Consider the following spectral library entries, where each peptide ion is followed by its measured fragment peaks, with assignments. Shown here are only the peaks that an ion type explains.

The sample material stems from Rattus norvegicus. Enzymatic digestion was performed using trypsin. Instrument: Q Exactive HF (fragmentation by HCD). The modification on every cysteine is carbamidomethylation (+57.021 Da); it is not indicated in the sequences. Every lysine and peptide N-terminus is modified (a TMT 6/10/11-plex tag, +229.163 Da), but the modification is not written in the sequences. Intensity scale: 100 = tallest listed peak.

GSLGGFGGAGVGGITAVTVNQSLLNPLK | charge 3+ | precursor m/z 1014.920
120.082 10 immonium F
230.170 23 whole tag
243.109 10 int NQ
376.275 50 y1
489.361 9 y2
586.415 100 y3
700.462 65 y4
813.540 38 y5
933.505 19 b9
990.523 30 b10
1089.589 38 b11
1146.606 11 b12
1203.633 17 b13
1255.757 28 y9
1316.721 22 b14
1587.869 19 b17
Estimated confidence: 99%

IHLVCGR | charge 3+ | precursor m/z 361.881
110.072 61 immonium H
112.087 6 immonium R-NH3
133.043 5 immonium C(cam)
158.092 10 y1-NH3
175.119 32 y1
185.165 10 int LV-CO
213.160 2 int LV
215.114 3 y2-NH3
218.058 4 int CG
230.171 25 whole tag
232.140 10 y2
240.661 28 b2²⁺
246.122 2 y4²⁺
251.150 2 int HL
260.106 5 int VC
297.202 7 b3²⁺
315.260 21 a1
343.255 59 b1
371.197 3 y6²⁺
375.144 12 y3-NH3
392.171 71 y3
452.319 13 a2
474.214 3 y4-NH3
480.314 100 b2
491.240 72 y4
565.405 2 a3
593.399 10 b3
604.325 21 y5
Estimated confidence: 99%